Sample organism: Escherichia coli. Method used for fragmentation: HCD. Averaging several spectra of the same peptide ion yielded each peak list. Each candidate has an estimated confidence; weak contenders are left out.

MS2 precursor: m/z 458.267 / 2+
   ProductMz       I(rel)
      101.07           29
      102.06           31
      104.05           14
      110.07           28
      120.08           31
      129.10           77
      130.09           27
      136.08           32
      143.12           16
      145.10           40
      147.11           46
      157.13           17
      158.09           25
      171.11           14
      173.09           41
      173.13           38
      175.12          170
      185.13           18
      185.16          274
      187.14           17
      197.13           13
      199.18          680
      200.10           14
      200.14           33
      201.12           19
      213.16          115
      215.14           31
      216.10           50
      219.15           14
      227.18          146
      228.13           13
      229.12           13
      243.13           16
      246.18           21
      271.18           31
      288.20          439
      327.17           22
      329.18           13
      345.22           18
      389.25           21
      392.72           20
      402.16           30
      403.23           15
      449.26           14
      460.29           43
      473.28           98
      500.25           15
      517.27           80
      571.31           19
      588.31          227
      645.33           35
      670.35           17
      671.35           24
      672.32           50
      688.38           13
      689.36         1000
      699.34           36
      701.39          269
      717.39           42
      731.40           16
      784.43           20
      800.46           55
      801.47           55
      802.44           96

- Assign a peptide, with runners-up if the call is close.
  LITANDIR (confidence 99%)

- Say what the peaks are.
  175.12 → y1
288.20 → y2
403.23 → y3
517.27 → y4
588.31 → y5
689.36 → y6
802.44 → y7
227.18 → b2
158.09 → y1-NH3
271.18 → y2-NH3
500.25 → y4-NH3
671.35 → y6-H2O
672.32 → y6-NH3
784.43 → y7-H2O
392.72 → y7-H2O 2+
199.18 → a2
449.26 → precursor-H2O 2+
145.10 → internal-TA-CO
173.09 → internal-TA
187.14 → internal-IT-CO
197.13 → internal-IT-H2O
201.12 → internal-DI-CO
215.14 → internal-IT
229.12 → internal-DI
402.16 → internal-TAND

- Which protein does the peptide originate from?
  Acetate kinase EutQ (eutQ, P76555), residues 4 to 11.